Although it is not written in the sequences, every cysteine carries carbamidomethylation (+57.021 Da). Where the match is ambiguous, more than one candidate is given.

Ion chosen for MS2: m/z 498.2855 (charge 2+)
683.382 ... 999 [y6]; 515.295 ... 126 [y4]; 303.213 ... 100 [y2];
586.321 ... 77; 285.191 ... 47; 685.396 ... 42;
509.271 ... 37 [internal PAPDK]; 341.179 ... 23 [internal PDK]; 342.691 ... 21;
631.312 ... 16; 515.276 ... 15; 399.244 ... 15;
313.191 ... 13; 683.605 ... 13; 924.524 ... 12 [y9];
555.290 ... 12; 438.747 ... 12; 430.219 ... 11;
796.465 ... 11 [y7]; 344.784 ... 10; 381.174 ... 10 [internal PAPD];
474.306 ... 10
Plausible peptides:
1. AGAIPAPDKR - 99%
Mods: none
Elemental formula: C43H74N14O13
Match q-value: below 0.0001
From protein: L,D-transpeptidase LdtX (ldtX, A0A0H3CG77)
Taxon: Caulobacter vibrioides
Order taken from the database: G2-A3, P5-A6, P7-D8, K9-R10

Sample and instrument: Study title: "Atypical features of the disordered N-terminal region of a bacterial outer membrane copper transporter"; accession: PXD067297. The sample analysed here came from Caulobacter vibrioides NA1000. Conditions of this sample: strain: NA1000; medium: PYE. Peptides were produced with trypsin as the protease. The mass spectrometer used for acquisition was timsTOF Pro.